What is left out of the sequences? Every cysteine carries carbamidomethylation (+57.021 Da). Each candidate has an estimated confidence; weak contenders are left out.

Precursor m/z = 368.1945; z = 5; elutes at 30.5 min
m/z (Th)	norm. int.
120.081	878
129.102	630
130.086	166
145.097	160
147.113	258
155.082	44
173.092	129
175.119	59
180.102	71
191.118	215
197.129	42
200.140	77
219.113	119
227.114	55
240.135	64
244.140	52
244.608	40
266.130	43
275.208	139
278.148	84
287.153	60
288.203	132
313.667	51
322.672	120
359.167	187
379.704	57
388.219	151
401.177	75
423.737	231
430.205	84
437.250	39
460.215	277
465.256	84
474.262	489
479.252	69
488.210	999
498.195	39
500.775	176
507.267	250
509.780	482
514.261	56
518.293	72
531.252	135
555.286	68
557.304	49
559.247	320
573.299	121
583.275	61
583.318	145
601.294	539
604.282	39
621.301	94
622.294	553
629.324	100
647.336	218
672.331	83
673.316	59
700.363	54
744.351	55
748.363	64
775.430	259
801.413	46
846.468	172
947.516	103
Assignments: {"147.11": "y1", "275.21": "y2", "518.29": "y4", "647.34": "y5", "775.43": "y6", "388.22": "y6^2", "846.47": "y7", "423.74": "y7^2", "947.52": "y8", "474.26": "y8^2", "509.78": "y9^2", "583.32": "y10^2", "430.21": "b4", "559.25": "b5", "672.33": "b6", "129.10": "y1-H2O", "130.09": "y1-NH3", "629.32": "y5-H2O", "379.70": "y6-NH3^2", "465.26": "y8-H2O^2", "500.78": "y9-H2O^2", "531.25": "a5", "145.10": "AT-CO internal", "155.08": "AT-H2O internal", "173.09": "AT internal", "191.12": "FA-CO internal", "200.14": "AK internal", "219.11": "FA internal", "244.14": "SR internal", "359.17": "SRD internal", "401.18": "RDE internal", "488.21": "SRDE internal", "514.26": "RDEI internal", "120.08": "F immonium"}
Proposed peptides:
1. ASRDEIFATAKENEKK, probability 99%
Protein match: Myosin-11 (MYH11, P35749); Species: Homo sapiens; Order not shown by the fragments: A1-D4, N13-E14

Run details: Biological source: Homo sapiens. Experimental condition: clinical group: histologically normal; time: fetal; material: gut; extract: basic reversed-phase peptide fractionation; method: basic reversed-phase fractionation, LTQ Orbitrap Elite; fraction: 19. For digestion, trypsin was used. The method of fragmentation was HCD.